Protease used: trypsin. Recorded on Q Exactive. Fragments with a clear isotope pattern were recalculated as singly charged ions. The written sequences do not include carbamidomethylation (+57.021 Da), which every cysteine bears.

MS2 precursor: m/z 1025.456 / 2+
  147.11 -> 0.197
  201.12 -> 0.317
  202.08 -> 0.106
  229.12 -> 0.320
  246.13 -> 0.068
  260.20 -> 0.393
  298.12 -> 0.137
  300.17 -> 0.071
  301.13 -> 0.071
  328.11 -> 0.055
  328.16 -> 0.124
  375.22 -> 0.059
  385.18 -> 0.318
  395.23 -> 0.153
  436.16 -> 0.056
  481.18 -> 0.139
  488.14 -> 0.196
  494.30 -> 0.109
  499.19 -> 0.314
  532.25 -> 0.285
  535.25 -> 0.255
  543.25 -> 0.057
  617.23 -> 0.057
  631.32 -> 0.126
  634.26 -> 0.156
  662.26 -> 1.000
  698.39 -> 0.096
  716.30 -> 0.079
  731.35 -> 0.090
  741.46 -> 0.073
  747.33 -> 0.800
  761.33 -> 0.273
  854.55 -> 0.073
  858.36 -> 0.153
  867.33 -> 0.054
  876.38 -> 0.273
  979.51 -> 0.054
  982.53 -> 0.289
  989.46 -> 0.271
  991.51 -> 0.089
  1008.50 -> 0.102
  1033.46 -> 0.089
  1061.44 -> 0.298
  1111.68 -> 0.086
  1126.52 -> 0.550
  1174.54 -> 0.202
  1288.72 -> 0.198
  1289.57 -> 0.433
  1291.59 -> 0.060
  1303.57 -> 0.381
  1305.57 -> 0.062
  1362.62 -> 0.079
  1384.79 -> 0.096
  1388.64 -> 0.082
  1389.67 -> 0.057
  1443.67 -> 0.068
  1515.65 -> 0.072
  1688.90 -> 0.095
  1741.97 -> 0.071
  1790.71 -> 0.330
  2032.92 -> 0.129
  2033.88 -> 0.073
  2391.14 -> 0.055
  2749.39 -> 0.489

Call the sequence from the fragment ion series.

Converting the precursor at m/z 1025.456 (2+) to neutral mass gives 2048.897 Da.

From a start of water plus a proton (19.018), the y ions read from the C-terminal end:
y1 147.11: +128.09 = K
y2 260.20: +113.09 = L/I
y3 375.22: +115.02 = D
y4 535.25: +160.03 = C(+57.02)
y6 747.33: +212.08 = possibly D + P (order not shown)
y7 876.38: +129.05 = E
y8 989.46: +113.08 = L/I
y9 1126.52: +137.06 = H
Delta (MH+ - last y): 923.38 = residues left unassigned

Starting from a proton (1.007), the b series reads from the N-terminus:
b(n) 298.12: +297.11 = residues left unassigned
b(n) 499.19: +201.07 = possibly N + S (order not shown)
b(n) 662.26: +163.07 = Y
b(n) 761.33: +99.07 = V
b(n) 1061.44: +300.11 = possibly H + Y, or N + W (order not shown)
b(n) 1174.54: +113.10 = L/I
b(n) 1303.57: +129.03 = E
b(n) 1515.65: +212.08 = possibly D + P (order not shown)
b(n) 1790.71: +275.06 = possibly C(+57.02) + D (order not shown)
Last b ion to MH+ minus water: 241.18 = possibly K + L/I (order not shown)

Between the cleavages of b 761.33 and y 1126.52, by the precursor mass: 163.06 = Y

The steps fix (297.11 Da)(201.07 Da)YVYHLE(212.08 Da)CDLK, where a mass stands for residues that they leave open. Each L may be isoleucine.

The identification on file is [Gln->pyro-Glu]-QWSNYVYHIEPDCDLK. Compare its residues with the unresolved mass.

The gap of 297.11 is [Gln->pyro-Glu]-QW, calculated 297.111.
The gap of 201.07 is SN, calculated 201.075.
The gap of 212.08 is PD, calculated 212.080.
Calculated mass 2048.894 Da; observed 2048.897 Da.

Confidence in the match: very strong, 99%
Peaks accounted for: {"147.11": "y1", "201.12": "int(DL-28)", "202.08": "int(SN)", "229.12": "int(DL)", "260.20": "y2", "298.12": "b2", "301.13": "int(YH)", "375.22": "y3", "481.18": "b4-18", "488.14": "int(PDCD)", "499.19": "b4", "535.25": "y4", "543.25": "int(YHIE)", "634.26": "a5", "662.26": "b5", "747.33": "y6", "761.33": "b6", "858.36": "y7-18", "876.38": "y7", "989.46": "y8", "1033.46": "a8", "1061.44": "b8", "1126.52": "y9", "1174.54": "b9", "1303.57": "b10", "1515.65": "b12", "1790.71": "b14"}